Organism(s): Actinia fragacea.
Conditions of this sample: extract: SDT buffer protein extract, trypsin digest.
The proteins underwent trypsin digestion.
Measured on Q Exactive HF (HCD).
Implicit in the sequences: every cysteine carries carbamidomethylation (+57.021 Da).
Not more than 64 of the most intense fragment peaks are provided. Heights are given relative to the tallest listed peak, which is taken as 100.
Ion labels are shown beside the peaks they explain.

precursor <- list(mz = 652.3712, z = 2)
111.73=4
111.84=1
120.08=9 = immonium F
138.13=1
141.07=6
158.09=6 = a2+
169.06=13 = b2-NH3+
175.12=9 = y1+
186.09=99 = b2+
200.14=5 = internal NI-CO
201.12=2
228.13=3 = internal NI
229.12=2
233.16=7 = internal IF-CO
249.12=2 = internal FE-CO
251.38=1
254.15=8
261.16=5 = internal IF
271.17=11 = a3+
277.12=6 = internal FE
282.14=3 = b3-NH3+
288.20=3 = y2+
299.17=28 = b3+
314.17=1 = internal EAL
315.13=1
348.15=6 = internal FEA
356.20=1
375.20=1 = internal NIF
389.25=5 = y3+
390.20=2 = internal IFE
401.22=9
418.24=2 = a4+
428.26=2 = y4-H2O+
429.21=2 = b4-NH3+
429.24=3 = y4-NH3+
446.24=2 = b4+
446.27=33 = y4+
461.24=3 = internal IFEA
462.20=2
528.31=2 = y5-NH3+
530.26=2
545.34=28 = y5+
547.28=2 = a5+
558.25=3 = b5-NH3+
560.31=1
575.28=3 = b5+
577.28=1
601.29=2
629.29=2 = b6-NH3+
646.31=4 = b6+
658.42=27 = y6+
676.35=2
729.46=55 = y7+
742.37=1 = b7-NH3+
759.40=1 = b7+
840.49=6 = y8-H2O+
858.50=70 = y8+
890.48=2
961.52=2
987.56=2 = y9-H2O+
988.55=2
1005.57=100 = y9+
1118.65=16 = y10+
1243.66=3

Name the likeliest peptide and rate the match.
ANIFEALVGTLR, 99%

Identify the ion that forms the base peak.
For m/z 1005.57, the assignment is y9+: the last 9 residues (FEALVGTLR), charge 1+.

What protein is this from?
Costars family protein v1g158749-like (LOC116299369, A0A6P8I5P4, Actinia tenebrosa), residues 40 to 51.

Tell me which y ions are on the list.
y1, y2, y3, y4, y5, y6, y7, y8, y9 and y10.